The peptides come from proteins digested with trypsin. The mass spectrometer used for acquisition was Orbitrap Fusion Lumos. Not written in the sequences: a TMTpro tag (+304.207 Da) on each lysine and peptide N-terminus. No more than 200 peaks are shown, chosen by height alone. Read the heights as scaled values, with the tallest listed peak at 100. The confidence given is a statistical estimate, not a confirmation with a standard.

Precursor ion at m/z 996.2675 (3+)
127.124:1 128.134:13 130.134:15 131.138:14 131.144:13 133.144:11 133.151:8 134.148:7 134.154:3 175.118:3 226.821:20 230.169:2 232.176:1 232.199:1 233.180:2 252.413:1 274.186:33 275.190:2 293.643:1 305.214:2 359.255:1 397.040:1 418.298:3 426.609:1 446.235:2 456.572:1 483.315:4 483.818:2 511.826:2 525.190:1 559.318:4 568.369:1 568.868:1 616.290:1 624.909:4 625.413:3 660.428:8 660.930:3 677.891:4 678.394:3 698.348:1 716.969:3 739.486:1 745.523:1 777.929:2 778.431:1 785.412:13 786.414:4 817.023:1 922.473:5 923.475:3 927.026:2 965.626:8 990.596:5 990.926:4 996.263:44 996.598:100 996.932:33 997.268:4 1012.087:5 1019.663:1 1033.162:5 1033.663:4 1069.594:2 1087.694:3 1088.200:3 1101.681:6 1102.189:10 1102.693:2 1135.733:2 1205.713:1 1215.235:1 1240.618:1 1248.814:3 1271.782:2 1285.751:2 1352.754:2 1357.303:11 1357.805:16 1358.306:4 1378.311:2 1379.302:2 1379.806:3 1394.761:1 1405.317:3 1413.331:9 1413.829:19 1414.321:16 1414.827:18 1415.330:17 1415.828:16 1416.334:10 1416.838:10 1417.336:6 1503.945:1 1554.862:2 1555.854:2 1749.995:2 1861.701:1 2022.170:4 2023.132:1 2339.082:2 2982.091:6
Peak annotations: 127.12 reporter, 128.13 reporter, 130.13 reporter, 131.14 reporter, 131.14 reporter, 133.14 reporter, 133.15 reporter, 134.15 reporter, 134.15 reporter, 175.12 y_1, 274.19 y_2, 275.19 y_2 isotope, 305.21 whole tag, 418.30 b_1, 446.24 y_4, 483.32 b_3^2, 483.82 b_3^2 isotope, 511.83 b_4^2, 559.32 y_5, 568.37 b_5^2, 568.87 b_5^2 isotope, 624.91 b_6^2, 625.41 b_6^2 isotope, 660.43 b_7^2, 660.93 b_7^2 isotope, 677.89 y_9^2, 678.39 y_9^2 isotope, 716.97 b_8^2, 777.93 y_11^2, 778.43 y_11^2 isotope, 785.41 y_7, 786.41 y_7 isotope, 922.47 y_8, 923.48 y_8 isotope, 965.63 b_3, 990.60 precursor-17^3, 990.93 precursor-17^3 isotope, 996.26 precursor^3, 996.60 precursor^3 isotope, 996.93 precursor^3 2nd isotope, 997.27 precursor^3 3rd isotope, 1033.16 b_11^2, 1033.66 b_11^2 isotope, 1101.68 b_12^2, 1102.19 b_12^2 isotope, 1102.69 b_12^2 2nd isotope, 1135.73 b_5, 1248.81 b_6, 1357.30 b_17^2, 1357.81 b_17^2 isotope, 1358.31 b_17^2 2nd isotope, 1554.86 y_11, 1555.85 y_11 isotope, 2022.17 y_16
ID: LKDGLLAIAEKHPEIGDVR
Certainty: firm
Alternative assignments: none in contention
PTMs: only the fixed ones
Monoisotopic mass: 2985.7797 Da
Mass error: +0.3 ppm